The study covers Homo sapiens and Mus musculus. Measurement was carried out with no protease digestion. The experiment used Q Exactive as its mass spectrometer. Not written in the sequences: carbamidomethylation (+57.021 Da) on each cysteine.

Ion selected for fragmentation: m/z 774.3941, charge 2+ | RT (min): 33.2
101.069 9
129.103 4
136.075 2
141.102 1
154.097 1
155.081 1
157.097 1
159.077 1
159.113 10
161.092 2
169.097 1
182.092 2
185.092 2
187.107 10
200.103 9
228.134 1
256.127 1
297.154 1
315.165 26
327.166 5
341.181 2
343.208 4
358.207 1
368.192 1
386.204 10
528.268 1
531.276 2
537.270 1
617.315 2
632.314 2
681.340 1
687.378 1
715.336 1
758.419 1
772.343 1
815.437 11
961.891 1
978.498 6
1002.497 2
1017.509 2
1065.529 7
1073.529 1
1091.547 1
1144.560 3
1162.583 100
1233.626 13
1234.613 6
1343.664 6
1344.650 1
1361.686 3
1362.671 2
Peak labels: 101.069 -> immonium Q, 136.075 -> immonium Y, 157.097 -> PS-28 internal, 159.077 -> SA internal, 159.113 -> a2, 161.092 -> y2, 169.097 -> b2-18, 185.092 -> PS internal, 187.107 -> b2, 200.103 -> QA internal, 228.134 -> VQ internal, 256.127 -> APS internal, 297.154 -> b3-18, 315.165 -> b3, 358.207 -> a4, 368.192 -> b4-18, 386.204 -> b4, 531.276 -> y6, 617.315 -> y13(2+), 632.314 -> PSYGAR internal, 681.340 -> y14(2+), 687.378 -> y7, 715.336 -> b7-18, 758.419 -> y8, 815.437 -> y9, 978.498 -> y10, 1017.509 -> b10, 1065.529 -> y11, 1162.583 -> y12, 1233.626 -> y13, 1343.664 -> y14-18, 1344.650 -> y14-17, 1361.686 -> y14
Peptide candidates:
- SVQAPSYGARPVSSAA (99%)
Theoretical neutral mass: 1546.7740 Da | Backbone bonds with an ion: 10 of 15 | Organism: Homo sapiens | Order taken from the database: S1-V2, P11-S14